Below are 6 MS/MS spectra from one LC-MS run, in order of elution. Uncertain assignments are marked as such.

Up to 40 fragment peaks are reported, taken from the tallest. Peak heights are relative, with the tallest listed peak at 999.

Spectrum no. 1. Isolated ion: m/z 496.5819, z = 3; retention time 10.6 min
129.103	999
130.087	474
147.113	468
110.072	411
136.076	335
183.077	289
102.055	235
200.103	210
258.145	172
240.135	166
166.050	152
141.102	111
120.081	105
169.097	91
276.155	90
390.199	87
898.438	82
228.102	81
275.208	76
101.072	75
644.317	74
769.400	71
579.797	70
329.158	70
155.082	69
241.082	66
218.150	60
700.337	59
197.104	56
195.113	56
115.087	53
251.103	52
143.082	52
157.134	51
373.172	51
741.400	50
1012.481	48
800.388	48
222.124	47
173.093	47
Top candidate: AQEANRLNAENEK via the M+1 peak [highly likely, 90%]
PTMs: none
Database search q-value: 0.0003
Protein: Autophagy-related protein 16-1 (Atg16l1, Q8C0J2)
Fragment annotation:
129.103	999 [y1-H2O]
130.087	474 [y1-NH3]
147.113	468 [y1]
110.072	411 [?]
136.076	335 [?]
183.077	289 [b2-NH3]
102.055	235 [immonium E]
200.103	210 [b2]
258.145	172 [y2-H2O]
240.135	166 [?]
166.050	152 [?]
141.102	111 [?]
120.081	105 [?]
169.097	91 [?]
276.155	90 [y2]
390.199	87 [y3]
898.438	82 [?]
228.102	81 [?]
275.208	76 [?]
101.072	75 [immonium Q]
644.317	74 [y11++]
769.400	71 [?]
579.797	70 [y10++]
329.158	70 [?]
155.082	69 [?]
241.082	66 [?]
218.150	60 [?]
700.337	59 [?]
197.104	56 [?]
195.113	56 [?]
115.087	53 [?]
251.103	52 [?]
143.082	52 [?]
157.134	51 [?]
373.172	51 [y3-NH3]
741.400	50 [?]
1012.481	48 [?]
800.388	48 [?]
222.124	47 [?]
173.093	47 [?]

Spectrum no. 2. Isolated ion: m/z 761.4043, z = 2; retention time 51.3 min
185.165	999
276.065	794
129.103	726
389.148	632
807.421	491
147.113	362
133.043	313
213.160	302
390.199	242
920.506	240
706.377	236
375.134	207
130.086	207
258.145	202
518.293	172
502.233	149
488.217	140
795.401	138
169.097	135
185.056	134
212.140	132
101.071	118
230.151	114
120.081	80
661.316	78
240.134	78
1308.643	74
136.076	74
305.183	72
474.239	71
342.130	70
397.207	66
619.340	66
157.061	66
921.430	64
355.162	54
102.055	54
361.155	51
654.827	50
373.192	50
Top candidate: LVC(+57.02)DLITSTKNEK via the M+1 peak [almost certain, 99%]
PTMs: carbamidomethylation on C3
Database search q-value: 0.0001
Protein: Inositol 1,4,5-trisphosphate-gated calcium channel ITPR3 (Itpr3, P70227)
Fragment annotation:
185.165	999 [a2]
276.065	794 [int C(+57.02)D]
129.103	726 [y1-H2O]
389.148	632 [int C(+57.02)DL]
807.421	491 [y7]
147.113	362 [y1]
133.043	313 [immonium C(cam)]
213.160	302 [b2]
390.199	242 [y3]
920.506	240 [y8]
706.377	236 [y6]
375.134	207 [int VC(+57.02)D]
130.086	207 [y1-NH3]
258.145	202 [y2-H2O]
518.293	172 [y4]
502.233	149 [int C(+57.02)DLI]
488.217	140 [b4]
795.401	138 [?]
169.097	135 [?]
185.056	134 [?]
212.140	132 [int TK-H2O]
101.071	118 [?]
230.151	114 [int TK]
120.081	80 [?]
661.316	78 [?]
240.134	78 [?]
1308.643	74 [y11]
136.076	74 [?]
305.183	72 [?]
474.239	71 [?]
342.130	70 [?]
397.207	66 [?]
619.340	66 [y5]
157.061	66 [?]
921.430	64 [?]
355.162	54 [?]
102.055	54 [immonium E]
361.155	51 [?]
654.827	50 [y11++]
373.192	50 [b3]

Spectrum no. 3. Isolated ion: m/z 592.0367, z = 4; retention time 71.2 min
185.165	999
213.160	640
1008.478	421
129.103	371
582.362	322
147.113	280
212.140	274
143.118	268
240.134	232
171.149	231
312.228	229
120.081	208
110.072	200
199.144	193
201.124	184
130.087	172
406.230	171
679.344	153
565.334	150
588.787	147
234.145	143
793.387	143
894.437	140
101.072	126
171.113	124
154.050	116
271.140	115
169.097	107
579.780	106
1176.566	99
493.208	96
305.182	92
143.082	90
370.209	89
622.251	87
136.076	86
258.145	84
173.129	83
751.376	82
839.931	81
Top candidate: SM(+15.99)QNHAAVFRVGSVLQEGC(+57.02)EK via the M+2 peak [highly likely, 85%]
PTMs: oxidation on M2 and carbamidomethylation on C19
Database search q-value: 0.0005
Protein: Succinate dehydrogenase [ubiquinone] flavoprotein subunit, mitochondrial (Sdha, Q8K2B3)
Fragment annotation:
185.165	999 [?]
213.160	640 [?]
1008.478	421 [?]
129.103	371 [y1-H2O]
582.362	322 [?]
147.113	280 [y1]
212.140	274 [?]
143.118	268 [?]
240.134	232 [?]
171.149	231 [?]
312.228	229 [?]
120.081	208 [immonium F]
110.072	200 [immonium H]
199.144	193 [?]
201.124	184 [?]
130.087	172 [y1-NH3]
406.230	171 [?]
679.344	153 [?]
565.334	150 [?]
588.787	147 [?]
234.145	143 [?]
793.387	143 [?]
894.437	140 [?]
101.072	126 [immonium Q]
171.113	124 [?]
154.050	116 [?]
271.140	115 [?]
169.097	107 [?]
579.780	106 [b10++]
1176.566	99 [?]
493.208	96 [y4]
305.182	92 [?]
143.082	90 [?]
370.209	89 [?]
622.251	87 [y5]
136.076	86 [?]
258.145	84 [y2-H2O]
173.129	83 [?]
751.376	82 [?]
839.931	81 [y15++]

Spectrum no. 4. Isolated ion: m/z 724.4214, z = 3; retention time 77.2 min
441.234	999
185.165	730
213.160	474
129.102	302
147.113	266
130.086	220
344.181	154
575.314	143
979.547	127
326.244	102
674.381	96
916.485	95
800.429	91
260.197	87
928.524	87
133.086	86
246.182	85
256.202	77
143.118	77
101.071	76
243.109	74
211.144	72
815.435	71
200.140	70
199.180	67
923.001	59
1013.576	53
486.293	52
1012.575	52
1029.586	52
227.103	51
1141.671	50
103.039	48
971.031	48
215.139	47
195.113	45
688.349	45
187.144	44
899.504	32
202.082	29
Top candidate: IVLISRSQDKLNQVSNNIK via the M+2 peak [more likely than not, 70%]; or IVLISRSQ(+0.98)DKLNQVSNNIK via the M+1 peak [less likely, 25%]
Protein: Very-long-chain 3-oxoacyl-CoA reductase (Hsd17b12, O70503)
Fragment annotation, assuming the first:
441.234	999 [?]
185.165	730 [a2]
213.160	474 [b2]
129.102	302 [y1-H2O]
147.113	266 [y1]
130.086	220 [y1-NH3]
344.181	154 [?]
575.314	143 [y5]
979.547	127 [?]
326.244	102 [b3]
674.381	96 [y6]
916.485	95 [y8]
800.429	91 [?]
260.197	87 [y2]
928.524	87 [?]
133.086	86 [?]
246.182	85 [?]
256.202	77 [?]
143.118	77 [?]
101.071	76 [immonium Q]
243.109	74 [int NQ]
211.144	72 [?]
815.435	71 [?]
200.140	70 [?]
199.180	67 [?]
923.001	59 [?]
1013.576	53 [b9 iso1]
486.293	52 [?]
1012.575	52 [b9]
1029.586	52 [?]
227.103	51 [?]
1141.671	50 [?]
103.039	48 [?]
971.031	48 [?]
215.139	47 [?]
195.113	45 [?]
688.349	45 [?]
187.144	44 [?]
899.504	32 [?]
202.082	29 [int SN]

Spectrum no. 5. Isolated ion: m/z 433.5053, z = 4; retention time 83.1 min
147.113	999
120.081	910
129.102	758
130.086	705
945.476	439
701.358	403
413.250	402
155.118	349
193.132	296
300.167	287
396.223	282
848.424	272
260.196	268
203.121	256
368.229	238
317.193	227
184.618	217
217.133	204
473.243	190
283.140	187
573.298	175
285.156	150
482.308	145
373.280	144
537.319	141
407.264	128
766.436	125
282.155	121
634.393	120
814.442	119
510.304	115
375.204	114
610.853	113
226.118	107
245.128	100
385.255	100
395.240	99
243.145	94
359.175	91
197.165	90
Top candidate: KNGIPFQTRTVDILK via the M+1 peak [almost certain, 99%]
PTMs: none
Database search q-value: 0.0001
Protein: Glutathione S-transferase theta-2 (Gstt2, Q61133)
Fragment annotation:
147.113	999 [y1]
120.081	910 [immonium F]
129.102	758 [y1-H2O]
130.086	705 [y1-NH3]
945.476	439 [?]
701.358	403 [?]
413.250	402 [b4]
155.118	349 [?]
193.132	296 [?]
300.167	287 [b3]
396.223	282 [b4-NH3]
848.424	272 [?]
260.196	268 [y2]
203.121	256 [?]
368.229	238 [?]
317.193	227 [?]
184.618	217 [?]
217.133	204 [int PF-CO]
473.243	190 [?]
283.140	187 [b3-NH3]
573.298	175 [?]
285.156	150 [int NGI]
482.308	145 [a5]
373.280	144 [y3]
537.319	141 [y9++]
407.264	128 [?]
766.436	125 [?]
282.155	121 [b3-H2O]
634.393	120 [?]
814.442	119 [?]
510.304	115 [b5]
375.204	114 [?]
610.853	113 [y10++]
226.118	107 [b2-NH3]
245.128	100 [int PF]
385.255	100 [a4]
395.240	99 [b4-H2O]
243.145	94 [b2]
359.175	91 [?]
197.165	90 [?]

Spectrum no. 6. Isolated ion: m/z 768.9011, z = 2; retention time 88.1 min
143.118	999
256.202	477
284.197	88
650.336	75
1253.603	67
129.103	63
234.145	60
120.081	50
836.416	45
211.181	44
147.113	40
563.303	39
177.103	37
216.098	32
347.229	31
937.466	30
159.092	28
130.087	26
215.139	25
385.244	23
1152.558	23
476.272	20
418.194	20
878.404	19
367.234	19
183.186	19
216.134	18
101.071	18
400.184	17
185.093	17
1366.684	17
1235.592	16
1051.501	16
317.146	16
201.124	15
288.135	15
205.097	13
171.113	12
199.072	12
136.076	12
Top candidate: (+57.02)-ILTTNTWSSELSK [highly likely, 85%]
PTMs: carbamidomethylation on the N-terminus
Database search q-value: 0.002
Protein: UDP-glucose 6-dehydrogenase (Ugdh, O70475)
Fragment annotation:
143.118	999 [a1]
256.202	477 [a2]
284.197	88 [b2]
650.336	75 [y6]
1253.603	67 [y11]
129.103	63 [y1-H2O]
234.145	60 [y2]
120.081	50 [?]
836.416	45 [y7]
211.181	44 [?]
147.113	40 [y1]
563.303	39 [y5]
177.103	37 [?]
216.098	32 [int TN]
347.229	31 [y3]
937.466	30 [y8]
159.092	28 [immonium W]
130.087	26 [y1-NH3]
215.139	25 [int LT]
385.244	23 [b3]
1152.558	23 [y10]
476.272	20 [y4]
418.194	20 [int TTNT]
878.404	19 [?]
367.234	19 [b3-H2O]
183.186	19 [?]
216.134	18 [y2-H2O]
101.071	18 [?]
400.184	17 [?]
185.093	17 [?]
1366.684	17 [y12]
1235.592	16 [y11-H2O]
1051.501	16 [y9]
317.146	16 [int TTN]
201.124	15 [int LS]
288.135	15 [int TW]
205.097	13 [?]
171.113	12 [b1]
199.072	12 [?]
136.076	12 [?]

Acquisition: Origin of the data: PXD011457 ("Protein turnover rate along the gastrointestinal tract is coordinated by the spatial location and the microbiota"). The sample was prepared from Mus musculus. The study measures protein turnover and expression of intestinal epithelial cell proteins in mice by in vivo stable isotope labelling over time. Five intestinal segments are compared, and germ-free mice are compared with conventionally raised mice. Experimental condition: fraction: SAX fraction pH 11. Peptides were generated by digestion with trypsin. The spectra were recorded with HCD fragmentation.